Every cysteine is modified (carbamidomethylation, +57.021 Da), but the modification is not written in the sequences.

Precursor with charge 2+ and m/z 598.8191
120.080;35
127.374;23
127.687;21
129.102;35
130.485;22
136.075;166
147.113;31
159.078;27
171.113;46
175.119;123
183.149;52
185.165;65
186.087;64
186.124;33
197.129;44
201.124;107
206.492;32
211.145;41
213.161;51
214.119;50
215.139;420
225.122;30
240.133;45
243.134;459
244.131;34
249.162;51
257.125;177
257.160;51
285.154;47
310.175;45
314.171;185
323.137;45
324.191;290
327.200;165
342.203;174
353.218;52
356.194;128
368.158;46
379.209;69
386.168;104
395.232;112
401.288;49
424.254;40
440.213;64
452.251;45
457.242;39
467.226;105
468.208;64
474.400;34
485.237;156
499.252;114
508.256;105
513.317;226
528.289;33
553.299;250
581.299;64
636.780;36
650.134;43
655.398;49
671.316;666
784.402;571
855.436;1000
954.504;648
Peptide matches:
1. ELVALYEGFR: confident
Modified residues: none
Chemical formula: C56H85N13O16
Intensity explained: 61%
Bonds covered: 7 of 9
From protein: HEAT repeat-containing protein 1 (LOC113501109, A0A7E5WB88)
Protein positions: 55-64
Taxon: Trichoplusia ni
Order taken from the database: E1-L2, G8-F9
Explained peaks: [(120.080, "imm F"), (136.075, "imm Y"), (171.113, "int. VA"), (175.119, "y1"), (185.165, "int. LV-CO"), (213.161, "int. LV"), (215.139, "a2"), (225.122, "b2-H2O"), (243.134, "b2"), (324.191, "b3-H2O"), (342.203, "b3"), (379.209, "y3"), (395.232, "b4-H2O"), (508.256, "y4"), (671.316, "y5"), (784.402, "y6"), (855.436, "y7"), (954.504, "y8")]

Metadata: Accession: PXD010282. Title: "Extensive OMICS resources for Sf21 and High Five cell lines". The study's record names Spodoptera frugiperda and Trichoplusia ni. Recorded for this sample: strain: High Five; material: cells; extract: tryptic peptides, high pH reversed-phase prefractionated; method: MaxQuant Andromeda peak list, HCD FTMS. The enzyme used for digestion was trypsin. Multiply charged fragments may be listed at their singly charged m/z, since the data were charge-deconvoluted.